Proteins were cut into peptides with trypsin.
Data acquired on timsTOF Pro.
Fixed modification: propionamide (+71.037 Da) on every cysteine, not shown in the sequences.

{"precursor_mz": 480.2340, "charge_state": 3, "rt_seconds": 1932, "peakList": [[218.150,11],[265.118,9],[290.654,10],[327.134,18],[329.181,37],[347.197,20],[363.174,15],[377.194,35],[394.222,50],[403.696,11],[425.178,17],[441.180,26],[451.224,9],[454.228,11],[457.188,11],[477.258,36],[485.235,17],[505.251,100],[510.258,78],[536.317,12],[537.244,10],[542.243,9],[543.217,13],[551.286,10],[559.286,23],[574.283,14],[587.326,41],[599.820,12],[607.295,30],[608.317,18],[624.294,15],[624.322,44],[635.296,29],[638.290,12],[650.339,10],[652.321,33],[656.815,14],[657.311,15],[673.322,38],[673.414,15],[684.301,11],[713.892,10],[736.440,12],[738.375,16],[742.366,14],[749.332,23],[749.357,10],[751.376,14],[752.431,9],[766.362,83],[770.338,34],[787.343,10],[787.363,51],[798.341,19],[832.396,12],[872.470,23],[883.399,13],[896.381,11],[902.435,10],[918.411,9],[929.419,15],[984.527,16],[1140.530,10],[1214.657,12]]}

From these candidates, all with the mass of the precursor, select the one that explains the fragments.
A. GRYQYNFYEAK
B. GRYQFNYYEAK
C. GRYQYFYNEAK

Candidate B: GRYQFNYYEAK.

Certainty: 0.99
What each peak is: 218.150 = y2 +AK, 347.197 = y3 +E, 510.258 = y4 +Y, 673.322 = y5 +Y, 787.363 = y6 +N, 377.194 = b3 +GRY, 505.251 = b4 +Q, 652.321 = b5 +F, 766.362 = b6 +N, 929.419 = b7 +Y, 329.181 = y3-18, 770.338 = y6-17, 635.296 = b5-17, 749.332 = b6-17, 477.258 = a4, 624.322 = a5, 738.375 = a6, 327.134 = internal YY, 441.180 = internal NYY